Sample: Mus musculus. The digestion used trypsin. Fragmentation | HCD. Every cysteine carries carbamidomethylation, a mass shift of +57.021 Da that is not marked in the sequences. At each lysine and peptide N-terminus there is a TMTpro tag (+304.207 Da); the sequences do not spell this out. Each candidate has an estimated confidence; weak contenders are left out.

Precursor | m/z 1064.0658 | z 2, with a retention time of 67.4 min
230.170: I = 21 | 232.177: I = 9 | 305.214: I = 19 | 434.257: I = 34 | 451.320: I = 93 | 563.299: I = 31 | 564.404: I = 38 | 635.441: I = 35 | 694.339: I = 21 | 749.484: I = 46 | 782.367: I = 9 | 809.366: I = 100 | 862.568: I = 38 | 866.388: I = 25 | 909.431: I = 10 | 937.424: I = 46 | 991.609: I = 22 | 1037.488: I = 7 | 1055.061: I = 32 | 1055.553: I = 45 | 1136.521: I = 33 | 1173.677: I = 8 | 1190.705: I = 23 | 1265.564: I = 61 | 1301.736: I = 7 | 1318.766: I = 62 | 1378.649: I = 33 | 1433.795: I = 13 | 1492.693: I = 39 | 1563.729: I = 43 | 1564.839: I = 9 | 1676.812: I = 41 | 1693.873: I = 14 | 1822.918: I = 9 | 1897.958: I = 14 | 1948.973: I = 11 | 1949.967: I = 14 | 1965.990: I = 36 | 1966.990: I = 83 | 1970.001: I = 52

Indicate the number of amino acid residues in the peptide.
14 residues.

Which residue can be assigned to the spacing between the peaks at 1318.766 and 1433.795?
The difference is 115.029, which corresponds to aspartate (D), residue mass 115.027.

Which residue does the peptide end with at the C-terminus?
That is lysine (K).

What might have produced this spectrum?
#1 EEMDGAQAELNALK (0.99)

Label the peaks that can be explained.
305.214 (cleaved tag), 434.257 (b1), 451.320 (y1), 563.299 (b2), 564.404 (y2), 635.441 (y3), 694.339 (b3), 749.484 (y4), 809.366 (b4), 862.568 (y5), 866.388 (b5), 909.431 (a6), 937.424 (b6), 991.609 (y6), 1055.061 (prec-H2O^2), 1055.553 (prec-NH3^2), 1136.521 (b8), 1173.677 (y8-NH3), 1190.705 (y8), 1265.564 (b9), 1301.736 (y10-NH3), 1318.766 (y10), 1378.649 (b10), 1433.795 (y11), 1492.693 (b11), 1563.729 (b12), 1564.839 (y12), 1676.812 (b13), 1693.873 (y13)